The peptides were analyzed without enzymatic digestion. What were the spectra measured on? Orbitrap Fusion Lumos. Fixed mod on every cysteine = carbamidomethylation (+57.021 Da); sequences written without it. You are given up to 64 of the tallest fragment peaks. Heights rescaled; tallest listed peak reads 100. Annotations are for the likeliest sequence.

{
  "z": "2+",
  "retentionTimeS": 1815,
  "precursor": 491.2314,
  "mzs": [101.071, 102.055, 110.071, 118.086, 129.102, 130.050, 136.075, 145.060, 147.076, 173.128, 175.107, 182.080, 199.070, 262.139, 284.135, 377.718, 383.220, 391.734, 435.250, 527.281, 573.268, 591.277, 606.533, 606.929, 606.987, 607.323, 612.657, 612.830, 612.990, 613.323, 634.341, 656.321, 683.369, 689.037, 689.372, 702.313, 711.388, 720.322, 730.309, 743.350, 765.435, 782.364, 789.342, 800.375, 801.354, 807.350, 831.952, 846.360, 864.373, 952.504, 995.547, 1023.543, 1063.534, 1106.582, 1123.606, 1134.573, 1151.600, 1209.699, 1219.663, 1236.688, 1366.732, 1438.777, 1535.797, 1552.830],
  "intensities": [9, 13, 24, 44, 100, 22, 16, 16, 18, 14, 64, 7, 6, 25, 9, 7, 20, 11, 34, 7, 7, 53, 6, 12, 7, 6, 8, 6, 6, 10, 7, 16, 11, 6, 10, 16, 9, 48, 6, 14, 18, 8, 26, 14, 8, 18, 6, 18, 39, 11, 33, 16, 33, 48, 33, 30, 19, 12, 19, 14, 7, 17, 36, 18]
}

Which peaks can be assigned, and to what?
118.086 is y(1), 175.107 is y(2), 262.139 is y(3), 591.277 is b(5), 720.322 is b(6), 807.350 is b(7), 864.373 is b(8), 527.281 is b(5)-CH4SO, 573.268 is b(5)-H2O, 656.321 is b(6)-CH4SO, 702.313 is b(6)-H2O, 743.350 is b(7)-CH4SO, 789.342 is b(7)-H2O, 800.375 is b(8)-CH4SO, 846.360 is b(8)-H2O, 102.055 is E immonium

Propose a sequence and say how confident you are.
{"KM[Oxidation]TDVESGV": "99%"}

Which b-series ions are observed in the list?
b5, b6, b7 and b8.